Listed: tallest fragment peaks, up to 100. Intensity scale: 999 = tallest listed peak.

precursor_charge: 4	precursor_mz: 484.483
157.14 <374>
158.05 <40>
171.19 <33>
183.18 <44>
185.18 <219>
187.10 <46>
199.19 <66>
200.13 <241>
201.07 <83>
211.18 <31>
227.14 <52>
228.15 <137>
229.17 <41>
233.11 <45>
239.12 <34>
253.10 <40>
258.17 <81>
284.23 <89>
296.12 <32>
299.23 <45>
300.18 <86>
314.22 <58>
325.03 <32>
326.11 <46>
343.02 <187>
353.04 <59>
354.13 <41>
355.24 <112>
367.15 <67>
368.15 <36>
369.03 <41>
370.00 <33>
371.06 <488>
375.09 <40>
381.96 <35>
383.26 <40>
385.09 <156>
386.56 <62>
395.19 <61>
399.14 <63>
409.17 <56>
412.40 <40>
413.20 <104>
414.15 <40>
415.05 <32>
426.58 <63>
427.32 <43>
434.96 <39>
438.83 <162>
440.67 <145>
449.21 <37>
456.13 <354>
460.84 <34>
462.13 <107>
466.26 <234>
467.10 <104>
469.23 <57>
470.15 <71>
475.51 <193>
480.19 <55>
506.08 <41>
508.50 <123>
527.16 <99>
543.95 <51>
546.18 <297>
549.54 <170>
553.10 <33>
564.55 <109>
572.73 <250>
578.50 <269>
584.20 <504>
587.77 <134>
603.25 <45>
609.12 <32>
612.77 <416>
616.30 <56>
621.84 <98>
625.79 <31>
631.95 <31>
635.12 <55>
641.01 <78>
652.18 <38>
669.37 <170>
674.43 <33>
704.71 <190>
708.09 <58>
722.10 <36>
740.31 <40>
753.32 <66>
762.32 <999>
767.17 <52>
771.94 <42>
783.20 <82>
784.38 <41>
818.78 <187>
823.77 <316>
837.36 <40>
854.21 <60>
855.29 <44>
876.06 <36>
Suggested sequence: ALNLDAIHDTVHEMC[+125.0477]K
Conf.: 99%
Modifications: N-ethylmaleimide on C15; Chemical formula: C82H131N23O27S2; Bonds covered: 7 of 15; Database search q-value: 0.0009; Precursor neutral mass: 1933.903 Da; Order not fixed by the main ion series: A1-L2, H8-M14, C15-K16
Marked peaks:
157.14	a2
185.18	b2
299.23	b3
375.09	y2
412.40	b4
527.16	b5
584.20	y14+++
612.77	y9++
669.37	y10++
704.71	y11++
762.32	y12++
818.78	y13++

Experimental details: Peptides were generated by digestion with trypsin. Mass spectrometer Orbitrap Fusion Lumos, fragmentation HCD. MS2 resolution: low (0.5 m/z tolerance).